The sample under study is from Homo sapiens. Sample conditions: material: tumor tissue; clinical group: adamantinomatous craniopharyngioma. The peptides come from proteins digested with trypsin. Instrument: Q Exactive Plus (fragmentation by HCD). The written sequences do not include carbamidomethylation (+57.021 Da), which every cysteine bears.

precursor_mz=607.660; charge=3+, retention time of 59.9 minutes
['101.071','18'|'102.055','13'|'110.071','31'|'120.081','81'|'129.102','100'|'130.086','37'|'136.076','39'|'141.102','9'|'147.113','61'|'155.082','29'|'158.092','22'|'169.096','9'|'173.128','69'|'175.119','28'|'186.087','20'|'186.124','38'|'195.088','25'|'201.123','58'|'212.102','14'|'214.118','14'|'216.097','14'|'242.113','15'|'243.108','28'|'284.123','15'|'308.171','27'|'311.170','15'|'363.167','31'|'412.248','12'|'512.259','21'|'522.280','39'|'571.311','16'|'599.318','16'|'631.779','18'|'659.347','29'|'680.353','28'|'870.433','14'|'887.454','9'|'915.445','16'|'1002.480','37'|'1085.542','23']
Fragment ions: y1 +K = 147.113, y11 2+ = 571.311, b2 +GH = 195.088, b3 +L = 308.171, b5 +FG = 512.259, b7 +PA = 680.353, y1-H2O = 129.102, y1-NH3 = 130.086, int. PGE = 284.123, imm. Q = 101.071, imm. E = 102.055, imm. H = 110.071, imm. F = 120.081
Candidates:
#1 GHLFGPAPGEQTQAVAIK, high, 90%
Modified residues: none; Share of listed intensity explained: 42%; Backbone bonds with an ion: 5 of 17; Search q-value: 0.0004; Protein: Tyrosine-protein kinase transmembrane receptor ROR2 (ROR2, Q01974); Position in protein: 490-507; Species: Homo sapiens